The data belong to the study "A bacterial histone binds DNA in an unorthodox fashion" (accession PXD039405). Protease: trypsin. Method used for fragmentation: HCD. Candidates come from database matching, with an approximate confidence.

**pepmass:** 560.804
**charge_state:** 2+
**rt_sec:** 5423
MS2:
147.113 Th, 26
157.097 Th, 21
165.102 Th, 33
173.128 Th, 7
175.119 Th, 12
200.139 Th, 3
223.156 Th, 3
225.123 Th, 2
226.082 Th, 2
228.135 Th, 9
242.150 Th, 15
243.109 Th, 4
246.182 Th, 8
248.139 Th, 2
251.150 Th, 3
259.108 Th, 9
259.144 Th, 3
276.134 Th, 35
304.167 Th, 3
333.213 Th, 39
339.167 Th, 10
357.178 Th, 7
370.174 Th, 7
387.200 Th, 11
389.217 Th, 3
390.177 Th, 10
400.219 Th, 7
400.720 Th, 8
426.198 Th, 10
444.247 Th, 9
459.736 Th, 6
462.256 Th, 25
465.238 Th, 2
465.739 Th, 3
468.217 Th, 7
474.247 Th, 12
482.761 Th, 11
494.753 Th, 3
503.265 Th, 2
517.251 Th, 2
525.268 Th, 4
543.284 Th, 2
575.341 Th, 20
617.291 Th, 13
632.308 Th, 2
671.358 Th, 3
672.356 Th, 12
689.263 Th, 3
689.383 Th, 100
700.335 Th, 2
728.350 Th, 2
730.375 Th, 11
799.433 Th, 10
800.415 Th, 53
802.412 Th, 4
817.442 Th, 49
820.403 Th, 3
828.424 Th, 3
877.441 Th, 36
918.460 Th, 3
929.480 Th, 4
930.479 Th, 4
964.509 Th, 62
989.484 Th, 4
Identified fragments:
147.113: y1 +K
246.182: y2 +V
333.213: y3 +S
462.256: y4 +E
575.341: y5 +L
689.383: y6 +N
817.442: y7 +Q
964.509: y8 +F
482.761: y8^2
157.097: b2 +GV
304.167: b3 +F
444.247: y4-H2O
672.356: y6-NH3
799.433: y7-H2O
800.415: y7-NH3
400.219: y7-H2O^2
474.247: y8-NH3^2
200.139: internal-NL-CO
228.135: internal-NL
243.109: internal-QN
248.139: internal-FQ-CO
276.134: internal-FQ
339.167: internal-NLE-H2O
357.178: internal-NLE
390.177: internal-FQN
503.265: internal-FQNL
Peptide matches:
* GVFQNLESVK | 99%
PTMs: none; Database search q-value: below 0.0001; Protein: TolQ protein (B9G79_15940, A0A1Z3NC00); Species: Bdellovibrio bacteriovorus